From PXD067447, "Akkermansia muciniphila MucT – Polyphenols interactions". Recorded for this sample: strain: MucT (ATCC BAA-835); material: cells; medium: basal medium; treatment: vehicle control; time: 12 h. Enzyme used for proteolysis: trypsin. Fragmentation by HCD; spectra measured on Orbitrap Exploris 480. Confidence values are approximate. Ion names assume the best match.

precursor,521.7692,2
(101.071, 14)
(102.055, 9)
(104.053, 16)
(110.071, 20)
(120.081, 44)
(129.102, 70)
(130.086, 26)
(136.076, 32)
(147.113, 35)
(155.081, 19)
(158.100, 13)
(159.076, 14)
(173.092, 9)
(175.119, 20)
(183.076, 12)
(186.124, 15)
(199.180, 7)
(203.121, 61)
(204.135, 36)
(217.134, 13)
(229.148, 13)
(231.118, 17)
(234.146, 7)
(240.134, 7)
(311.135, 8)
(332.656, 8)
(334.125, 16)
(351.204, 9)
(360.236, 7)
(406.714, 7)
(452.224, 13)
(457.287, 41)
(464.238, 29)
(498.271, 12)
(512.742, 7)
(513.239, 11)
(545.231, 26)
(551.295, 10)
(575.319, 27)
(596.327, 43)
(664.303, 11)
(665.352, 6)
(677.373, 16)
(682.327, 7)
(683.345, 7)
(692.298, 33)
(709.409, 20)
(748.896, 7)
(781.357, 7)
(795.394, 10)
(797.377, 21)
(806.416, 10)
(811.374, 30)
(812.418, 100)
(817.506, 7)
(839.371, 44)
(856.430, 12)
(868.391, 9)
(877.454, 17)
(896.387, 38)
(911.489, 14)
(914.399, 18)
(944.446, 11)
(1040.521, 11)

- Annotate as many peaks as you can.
  175.12 y1 +R
596.33 y5
709.41 y6 +L
812.42 y7 +C
406.71 y7^2+
911.49 y8 +V
231.12 b2 +MV
334.13 b3 +C
795.39 y7-NH3
203.12 a2
104.05 immonium M
110.07 immonium H

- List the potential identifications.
  MVCLGLNHR
P(correct): 0.99
Further peaks fit a co-eluting peptide: DASRDFFGK (2+, m/z 521.75): y1 147.11, y2 204.14, y3 351.20, y4 498.27, b5 545.23, b6 692.30, b7 839.37, y7 856.43, b8 896.39